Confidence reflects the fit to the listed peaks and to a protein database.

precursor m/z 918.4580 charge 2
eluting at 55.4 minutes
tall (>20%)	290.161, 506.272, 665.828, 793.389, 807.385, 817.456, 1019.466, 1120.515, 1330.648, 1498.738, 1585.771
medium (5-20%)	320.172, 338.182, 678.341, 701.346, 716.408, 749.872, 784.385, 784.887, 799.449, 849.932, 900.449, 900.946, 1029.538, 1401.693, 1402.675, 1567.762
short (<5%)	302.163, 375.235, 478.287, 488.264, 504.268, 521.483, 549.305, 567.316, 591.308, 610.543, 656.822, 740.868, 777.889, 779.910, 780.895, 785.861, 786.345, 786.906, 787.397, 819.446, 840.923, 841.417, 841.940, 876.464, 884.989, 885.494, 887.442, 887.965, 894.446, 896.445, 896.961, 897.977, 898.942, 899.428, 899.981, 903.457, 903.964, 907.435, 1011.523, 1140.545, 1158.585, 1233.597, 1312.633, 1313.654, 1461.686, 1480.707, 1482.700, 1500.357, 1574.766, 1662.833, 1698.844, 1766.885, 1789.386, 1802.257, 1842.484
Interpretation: HISPAPLTPDESSELSR (confident)
Formula: C78H126N22O29
Monoisotopic mass: 1834.9061 Da
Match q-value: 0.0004
Observed mass: 1834.901 Da
Order not fixed by the main ion series: P9-D10, S13-E14, S16-R17
Annotated peaks:
b3-H2O: 320.172
b3: 338.182
y3: 375.235
b5-H2O: 488.264
b5: 506.272
y5: 591.308
y12-H2O 2+: 656.822
y12 2+: 665.828
y6: 678.341
y13 2+: 701.346
b7: 716.408
y14-H2O 2+: 740.868
y14 2+: 749.872
y15-H2O 2+: 784.385
y15-H2O 2+ M+1: 784.887
y15 2+: 793.389
b8-H2O: 799.449
y7: 807.385
b8: 817.456
y16-H2O 2+: 840.923
y16-NH3 2+: 841.417
y16 2+: 849.932
b10-H2O: 1011.523
y9: 1019.466
b10: 1029.538
y10: 1120.515
b11: 1158.585
y11: 1233.597
y12-H2O: 1312.633
y12: 1330.648
y13: 1401.693
b14: 1461.686
y14: 1498.738
y15-H2O: 1567.762
b15: 1574.766
y15: 1585.771
y16: 1698.844

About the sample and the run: Conditions of this sample: organism: acid mine drainage microbial community; material: biofilm; time: time point 0; setting: laboratory bioreactor, 40 °C, aerobic. enzyme=trypsin. How were the spectra acquired? On LTQ Orbitrap Velos, using CID.